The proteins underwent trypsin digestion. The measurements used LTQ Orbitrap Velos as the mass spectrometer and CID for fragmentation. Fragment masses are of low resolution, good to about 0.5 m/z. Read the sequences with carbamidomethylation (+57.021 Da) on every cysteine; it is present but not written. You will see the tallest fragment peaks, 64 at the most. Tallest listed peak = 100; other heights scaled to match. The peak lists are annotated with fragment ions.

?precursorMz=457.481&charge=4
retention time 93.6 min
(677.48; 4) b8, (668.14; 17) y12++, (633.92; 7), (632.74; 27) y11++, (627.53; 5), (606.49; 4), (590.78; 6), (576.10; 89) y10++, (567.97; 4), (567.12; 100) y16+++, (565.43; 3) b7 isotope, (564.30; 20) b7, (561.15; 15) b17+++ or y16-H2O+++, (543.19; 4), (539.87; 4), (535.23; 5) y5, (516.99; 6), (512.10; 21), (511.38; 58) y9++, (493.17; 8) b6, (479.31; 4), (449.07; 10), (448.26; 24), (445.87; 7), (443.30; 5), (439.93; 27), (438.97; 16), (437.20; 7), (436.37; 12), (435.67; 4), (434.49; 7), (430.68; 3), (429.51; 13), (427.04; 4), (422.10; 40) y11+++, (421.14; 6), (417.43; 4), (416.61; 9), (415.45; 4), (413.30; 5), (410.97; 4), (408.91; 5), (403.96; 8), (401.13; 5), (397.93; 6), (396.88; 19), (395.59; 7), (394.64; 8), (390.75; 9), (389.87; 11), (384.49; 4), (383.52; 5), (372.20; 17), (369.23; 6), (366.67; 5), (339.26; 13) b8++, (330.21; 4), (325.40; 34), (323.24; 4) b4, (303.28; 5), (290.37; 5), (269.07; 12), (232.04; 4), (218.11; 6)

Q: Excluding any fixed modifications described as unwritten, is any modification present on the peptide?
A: No reportable modification.

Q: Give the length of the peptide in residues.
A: Its length is 18 residues.

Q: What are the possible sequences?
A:
* GAGHGLALEYSHVETTGK (near certain, 99%)

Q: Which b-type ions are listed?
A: b4, b6, b7 and b8.

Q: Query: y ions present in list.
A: y5, y9, y10, y11, y12 and y16.

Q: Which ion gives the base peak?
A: The ion observed at m/z 567.12 is y16+++. It represents the last 16 residues (GHGLALEYSHVETTGK), charge 3+.